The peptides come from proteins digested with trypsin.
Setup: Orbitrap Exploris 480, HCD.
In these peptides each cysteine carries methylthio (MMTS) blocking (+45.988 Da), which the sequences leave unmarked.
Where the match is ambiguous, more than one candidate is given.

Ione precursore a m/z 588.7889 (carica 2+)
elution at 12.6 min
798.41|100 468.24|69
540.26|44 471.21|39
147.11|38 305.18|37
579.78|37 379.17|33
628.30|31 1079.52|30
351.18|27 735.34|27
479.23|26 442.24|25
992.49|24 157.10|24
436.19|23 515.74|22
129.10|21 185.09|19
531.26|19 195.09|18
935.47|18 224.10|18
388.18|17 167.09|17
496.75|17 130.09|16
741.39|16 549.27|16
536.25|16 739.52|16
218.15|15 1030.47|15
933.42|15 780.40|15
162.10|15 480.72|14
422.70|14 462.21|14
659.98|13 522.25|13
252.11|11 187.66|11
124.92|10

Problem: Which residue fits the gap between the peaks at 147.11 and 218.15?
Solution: Delta = 71.04; match: alanine (A) (residue mass 71.04).

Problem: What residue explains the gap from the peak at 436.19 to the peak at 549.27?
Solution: Subtraction gives 113.08, which matches the residue mass of leucine or isoleucine (L/I) (113.08).

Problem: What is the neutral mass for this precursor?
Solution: (m/z − 1.00728) × 2 = 1175.563 Da.

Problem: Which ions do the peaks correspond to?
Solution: y8 (798.41), y9++ (468.24), y11++ (540.26), b10-H2O++ (471.21), y1 (147.11), y3 (305.18), parent-H2O++ (579.78), b4 (379.17), y6 (628.30), y11 (1079.52), a4 (351.18), b8 (735.34), y4 (442.24), y10 (992.49), a2 (157.10), b5 (436.19), b11++ (515.74), y1-H2O (129.10), b2 (185.09), b6-H2O (531.26), internal GH (195.09), y9 (935.47), b3-H2O (224.10), internal GH-CO (167.09), y10++ (496.75), y1-NH3 (130.09), y7 (741.39), b6 (549.27), y2 (218.15), b11 (1030.47), y8-H2O (780.40), internal GHG (252.11)

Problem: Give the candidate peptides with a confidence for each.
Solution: PSGHGIGEHSAK
ID confidence: 0.99
Runners-up: none close

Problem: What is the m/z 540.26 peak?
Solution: Ion: y11++. m/z: 540.26. Corresponds to the last 11 residues (SGHGIGEHSAK), charge 2+.

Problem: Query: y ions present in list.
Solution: y1, y2, y3, y4, y6, y7, y8, y9, y10 and y11.